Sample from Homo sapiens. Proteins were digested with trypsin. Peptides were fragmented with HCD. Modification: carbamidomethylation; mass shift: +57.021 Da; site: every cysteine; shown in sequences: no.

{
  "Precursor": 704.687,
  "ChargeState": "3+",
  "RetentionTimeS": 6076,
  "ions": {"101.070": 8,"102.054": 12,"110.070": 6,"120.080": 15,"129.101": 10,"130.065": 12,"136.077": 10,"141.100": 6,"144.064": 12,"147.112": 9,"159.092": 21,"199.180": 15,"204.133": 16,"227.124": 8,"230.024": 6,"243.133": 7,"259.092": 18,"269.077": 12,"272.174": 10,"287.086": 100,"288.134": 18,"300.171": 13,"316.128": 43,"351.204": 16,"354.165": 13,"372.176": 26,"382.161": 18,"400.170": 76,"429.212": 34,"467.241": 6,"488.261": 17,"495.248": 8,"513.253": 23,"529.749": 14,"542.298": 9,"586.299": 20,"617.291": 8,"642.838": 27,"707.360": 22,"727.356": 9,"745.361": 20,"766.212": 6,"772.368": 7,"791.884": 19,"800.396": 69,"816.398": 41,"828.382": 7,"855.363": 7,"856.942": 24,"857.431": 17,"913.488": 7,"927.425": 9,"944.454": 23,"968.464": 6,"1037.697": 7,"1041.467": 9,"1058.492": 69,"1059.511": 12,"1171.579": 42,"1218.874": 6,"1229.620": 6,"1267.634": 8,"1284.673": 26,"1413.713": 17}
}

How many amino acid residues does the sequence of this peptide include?
17 residues long.

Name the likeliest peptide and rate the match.
[Acetyl]-EDLIWELLNQAQEHFGK - secure

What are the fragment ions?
{"147.112": "y1+", "204.133": "y2+", "351.204": "y3+", "488.261": "y4+", "745.361": "y6+", "816.398": "y7+", "944.454": "y8+", "1058.492": "y9+", "529.749": "y9++", "1171.579": "y10+", "586.299": "y10++", "1284.673": "y11+", "642.838": "y11++", "1413.713": "y12+", "707.360": "y12++", "800.396": "y13++", "856.942": "y14++", "913.488": "y15++", "287.086": "b2+", "400.170": "b3+", "513.253": "b4+", "828.382": "b6+", "129.101": "y1-H2O+", "727.356": "y6-H2O+", "927.425": "y8-NH3+", "1041.467": "y9-NH3+", "1267.634": "y11-NH3+", "791.884": "y13-NH3++", "269.077": "b2-H2O+", "382.161": "b3-H2O+", "495.248": "b4-H2O+", "144.064": "a1+", "259.092": "a2+", "372.176": "a3+", "243.133": "internal EL", "272.174": "internal IW-CO", "288.134": "internal WE-CO", "300.171": "internal IW", "316.128": "internal WE", "429.212": "internal IWE", "542.298": "internal LIWE", "101.070": "imm. Q", "102.054": "imm. E", "110.070": "imm. H", "120.080": "imm. F", "159.092": "imm. W"}

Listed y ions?
y1, y2, y3, y4, y6, y7, y8, y9, y10, y11, y12, y13, y14 and y15.

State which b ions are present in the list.
b2, b3, b4 and b6.